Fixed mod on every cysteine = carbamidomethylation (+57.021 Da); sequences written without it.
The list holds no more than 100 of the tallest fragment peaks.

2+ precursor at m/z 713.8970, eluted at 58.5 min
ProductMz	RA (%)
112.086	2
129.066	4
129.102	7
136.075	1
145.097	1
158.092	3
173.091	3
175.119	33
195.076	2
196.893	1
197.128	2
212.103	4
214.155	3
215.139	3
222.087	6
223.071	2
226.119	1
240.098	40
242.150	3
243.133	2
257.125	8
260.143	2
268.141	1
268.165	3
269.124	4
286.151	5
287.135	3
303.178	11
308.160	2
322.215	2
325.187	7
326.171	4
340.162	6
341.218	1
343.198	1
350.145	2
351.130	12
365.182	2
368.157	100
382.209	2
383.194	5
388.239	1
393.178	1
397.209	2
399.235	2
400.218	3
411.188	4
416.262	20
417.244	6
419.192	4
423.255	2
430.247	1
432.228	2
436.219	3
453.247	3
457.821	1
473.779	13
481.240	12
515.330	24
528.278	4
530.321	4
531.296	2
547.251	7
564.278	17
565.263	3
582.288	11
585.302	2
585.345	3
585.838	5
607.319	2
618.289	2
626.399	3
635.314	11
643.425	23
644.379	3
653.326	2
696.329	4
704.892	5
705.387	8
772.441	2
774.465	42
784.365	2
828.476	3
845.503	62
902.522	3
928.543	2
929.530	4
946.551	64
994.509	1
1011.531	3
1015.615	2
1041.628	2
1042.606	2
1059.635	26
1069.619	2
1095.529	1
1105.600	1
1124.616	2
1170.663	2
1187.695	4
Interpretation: [Gln->pyro-Glu]-QQQLTAMKVIQR (confidence 0.50); or [Gln->pyro-Glu]-QQQLTAMKVLQR (confidence 0.50)
These differ only by I and L, which have the same mass.
Labelled peaks, assuming the first: 368.157 b3+ | 946.551 y8+ | 845.503 y7+ | 774.465 y6+ | 240.098 b2+ | 175.119 y1+ | 1059.635 y9+ | 515.330 y4+ | 643.425 y5+ | 416.262 y3+ | 564.278 b5-H2O+ | 473.779 y8++ | 351.130 b3-NH3+ | 481.240 b4+ | 303.178 y2+ | 582.288 b5+ | 635.314 b6-H2O+ | 257.125 int(QQ) | 705.387 p-NH3++ | 325.187 int(QLT-H2O) | 222.087 b2-H2O+ | 340.162 a3+ | 585.838 y10-NH3++ | 704.892 p-H2O++ | 286.151 y2-NH3+ | 530.321 y9++ | 212.103 a2+ | 1187.695 y10+ | 929.530 y8-NH3+ | 565.263 b5-NH3+ | 158.092 y1-NH3+ | 214.155 int(QL-CO) | 828.476 y7-NH3+ | 453.247 a4+ | 215.139 int(LT) | 242.150 int(QL) | 1011.531 b9+ | 585.345 y10-H2O++ | 626.399 y5-NH3+ | 173.091 int(TA) | 260.143 int(MK) | 653.326 b6+ | 197.128 int(LT-H2O) | 1170.663 y10-NH3+ | 350.145 b3-H2O+ | 423.255 y7++ | 1041.628 y9-H2O+ | 928.543 y8-H2O+ | 432.228 int(TAMK) | 1124.616 b10+ | 1042.606 y9-NH3+ | 399.235 y3-NH3+ | 784.365 b7+ | 112.086 imm. R-NH3 | 223.071 b2-NH3+ | 343.198 int(QLT) | 145.097 int(TA-CO) | 341.218 int(VIQ) | 994.509 b9-NH3+ | 430.247 int(AMKV)

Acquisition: Sample origin: Homo sapiens. Conditions of this sample: clinical group: histologically normal; time: adult; material: gallbladder; extract: basic reversed-phase peptide fractionation; method: basic reversed-phase fractionation, LTQ Orbitrap Elite; fraction: 10. Proteolysis: trypsin. The fragmentation method was HCD.